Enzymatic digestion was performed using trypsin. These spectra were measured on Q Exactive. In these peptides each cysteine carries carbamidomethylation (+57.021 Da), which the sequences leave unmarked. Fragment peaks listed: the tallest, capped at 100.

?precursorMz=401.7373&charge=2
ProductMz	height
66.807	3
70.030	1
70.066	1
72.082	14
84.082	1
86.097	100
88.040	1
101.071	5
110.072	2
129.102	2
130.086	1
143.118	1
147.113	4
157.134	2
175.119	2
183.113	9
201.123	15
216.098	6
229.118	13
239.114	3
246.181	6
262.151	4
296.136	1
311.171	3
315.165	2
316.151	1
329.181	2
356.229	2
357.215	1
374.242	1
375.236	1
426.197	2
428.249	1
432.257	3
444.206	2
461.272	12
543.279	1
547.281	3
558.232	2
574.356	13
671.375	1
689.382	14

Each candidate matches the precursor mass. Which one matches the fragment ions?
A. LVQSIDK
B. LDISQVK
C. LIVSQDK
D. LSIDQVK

B: LDISQVK. Matched b and y ion counts: 3 for A, 7 for B, 3 for C and 5 for D.

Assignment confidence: secure, 99%
Peak identities: Imm-V = 72.082, Imm-K-NH3 = 84.082, Imm-L/I = 86.097, Imm-D = 88.040, Imm-Q = 101.071, y1-H2O = 129.102, y1-NH3 = 130.086, y1 = 147.113, a2 = 201.123, internal SQ = 216.098, b2 = 229.118, y2 = 246.181, internal ISQ-H2O = 311.171, internal SQV = 315.165, internal DIS = 316.151, internal ISQ = 329.181, y3-H2O = 356.229, y3-NH3 = 357.215, y3 = 374.242, internal ISQV = 428.249, internal DISQ = 444.206, y4 = 461.272, y5 = 574.356, y6-H2O = 671.375, y6 = 689.382